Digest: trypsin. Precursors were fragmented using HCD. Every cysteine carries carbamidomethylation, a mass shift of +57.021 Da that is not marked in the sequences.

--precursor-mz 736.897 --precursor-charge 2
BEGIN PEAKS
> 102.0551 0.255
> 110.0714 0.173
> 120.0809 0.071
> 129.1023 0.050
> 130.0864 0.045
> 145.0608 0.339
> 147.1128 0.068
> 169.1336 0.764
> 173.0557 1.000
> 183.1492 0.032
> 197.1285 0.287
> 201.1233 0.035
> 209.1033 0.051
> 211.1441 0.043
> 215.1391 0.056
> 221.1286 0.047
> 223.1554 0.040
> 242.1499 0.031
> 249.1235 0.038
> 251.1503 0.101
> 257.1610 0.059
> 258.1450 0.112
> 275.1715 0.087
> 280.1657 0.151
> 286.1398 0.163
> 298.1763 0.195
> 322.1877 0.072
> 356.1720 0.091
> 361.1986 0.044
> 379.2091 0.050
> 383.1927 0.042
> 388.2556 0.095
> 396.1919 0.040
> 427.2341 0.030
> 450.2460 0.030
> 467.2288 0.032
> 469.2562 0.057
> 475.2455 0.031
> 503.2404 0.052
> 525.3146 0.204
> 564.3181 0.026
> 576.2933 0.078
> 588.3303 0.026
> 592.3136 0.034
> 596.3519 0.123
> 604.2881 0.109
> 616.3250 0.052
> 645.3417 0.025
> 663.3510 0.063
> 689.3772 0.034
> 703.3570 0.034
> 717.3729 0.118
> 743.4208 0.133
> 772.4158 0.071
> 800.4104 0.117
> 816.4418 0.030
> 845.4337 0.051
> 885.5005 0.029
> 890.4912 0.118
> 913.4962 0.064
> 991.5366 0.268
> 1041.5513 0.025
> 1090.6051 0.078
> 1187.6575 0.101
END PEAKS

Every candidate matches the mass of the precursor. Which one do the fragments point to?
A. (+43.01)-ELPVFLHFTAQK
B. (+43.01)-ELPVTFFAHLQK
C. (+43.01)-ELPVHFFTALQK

(+43.01)-ELPVTFFAHLQK, choice B.

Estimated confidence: high, 99%
Identified fragments: b1 (173.0557) | internal PV-CO (169.1336) | a1 (145.0608) | internal PV (197.1285) | y8 (991.5366) | Imm-E (102.0551) | y4 (525.3146) | internal PVT (298.1763) | Imm-H (110.0714) | b2 (286.1398) | internal PVT-H2O (280.1657) | y6 (743.4208) | y5 (596.3519) | y7 (890.4912) | a2 (258.1450) | y10 (1187.6575) | internal HL (251.1503) | y3 (388.2556) | internal FAH (356.1720) | y2 (275.1715) | y9 (1090.6051) | internal AHL (322.1877) | Imm-F (120.0809) | y1 (147.1128) | internal PVTFFA (663.3510) | y2-H2O (257.1610) | internal FAHL (469.2562) | internal FFAH (503.2404) | internal AH (209.1033) | y1-H2O (129.1023) | internal HLQ (379.2091) | internal TF-CO (221.1286) | y1-NH3 (130.0864) | internal LP (211.1441) | b3 (383.1927) | internal HL-CO (223.1554) | internal TFF (396.1919) | internal TF (249.1235) | internal VT (201.1233) | internal PVTFF (592.3136) | internal TFFA (467.2288) | internal LP-CO (183.1492) | internal LQ (242.1499) | internal AHLQ (450.2460)